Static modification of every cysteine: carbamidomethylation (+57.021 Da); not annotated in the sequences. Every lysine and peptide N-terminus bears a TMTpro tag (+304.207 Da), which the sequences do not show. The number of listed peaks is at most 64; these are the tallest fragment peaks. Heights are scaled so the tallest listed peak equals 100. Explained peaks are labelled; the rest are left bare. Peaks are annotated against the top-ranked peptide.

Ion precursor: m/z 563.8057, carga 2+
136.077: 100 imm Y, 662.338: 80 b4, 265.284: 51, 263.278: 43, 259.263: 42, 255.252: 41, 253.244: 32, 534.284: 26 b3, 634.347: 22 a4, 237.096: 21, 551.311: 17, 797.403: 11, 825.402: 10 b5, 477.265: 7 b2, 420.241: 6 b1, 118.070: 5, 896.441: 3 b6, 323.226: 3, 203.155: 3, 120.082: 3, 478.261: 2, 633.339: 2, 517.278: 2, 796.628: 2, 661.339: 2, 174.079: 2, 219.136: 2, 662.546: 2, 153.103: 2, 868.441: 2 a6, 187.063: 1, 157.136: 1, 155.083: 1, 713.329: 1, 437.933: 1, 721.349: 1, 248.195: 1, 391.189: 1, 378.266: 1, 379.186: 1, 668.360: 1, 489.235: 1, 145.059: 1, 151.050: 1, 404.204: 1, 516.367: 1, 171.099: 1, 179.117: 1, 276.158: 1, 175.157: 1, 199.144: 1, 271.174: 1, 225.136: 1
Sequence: DGGQYALV - highly likely, 90%
Mods: only the fixed ones
Theoretical neutral mass: 1125.5991 Da
Precursor error: -2.0 ppm
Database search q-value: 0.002
Order not shown by the fragments: L7-V8

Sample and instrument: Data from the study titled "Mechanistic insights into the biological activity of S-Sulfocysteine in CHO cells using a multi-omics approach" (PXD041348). The sample was sourced from Cricetulus griseus. Recorded for this sample: run type: fraction series; strain: CHO-K1 GS; material: cells; extract: tryptic peptides, high pH reversed-phase fraction; fraction: fraction 1. Enzymatic digestion was performed using trypsin. Instrument: timsTOF Pro.